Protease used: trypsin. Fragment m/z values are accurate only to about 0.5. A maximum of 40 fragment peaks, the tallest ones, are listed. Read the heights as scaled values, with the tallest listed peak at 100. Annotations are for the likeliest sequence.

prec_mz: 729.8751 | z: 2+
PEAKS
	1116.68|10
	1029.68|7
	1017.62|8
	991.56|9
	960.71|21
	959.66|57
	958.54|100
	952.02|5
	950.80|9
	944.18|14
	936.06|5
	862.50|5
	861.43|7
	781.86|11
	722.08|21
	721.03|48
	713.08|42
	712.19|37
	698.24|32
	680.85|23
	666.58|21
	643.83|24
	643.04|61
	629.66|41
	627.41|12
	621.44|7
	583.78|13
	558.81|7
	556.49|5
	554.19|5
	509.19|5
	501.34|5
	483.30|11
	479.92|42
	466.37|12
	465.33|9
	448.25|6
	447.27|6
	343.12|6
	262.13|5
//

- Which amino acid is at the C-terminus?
  Arginine, R.

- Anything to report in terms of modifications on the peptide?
  No modification to report.

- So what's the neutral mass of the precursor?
  1457.736 Da, obtained as 2 × (m/z − 1.00728).

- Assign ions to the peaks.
  556.49	y5
627.41	y6
861.43	y8
958.54	y9
479.92	y9^2+
1029.68	y10
501.34	b6
483.30	b6-18
643.04	y13^2+ or b14^2+
1116.68	y11 or b12
721.03	parent-18^2+
959.66	y9 isotope

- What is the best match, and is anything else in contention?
  SSPASAPPHAVNPAR, probability 0.99

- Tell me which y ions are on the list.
  y5, y6, y8, y9 and y10.

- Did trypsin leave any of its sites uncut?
  There are none.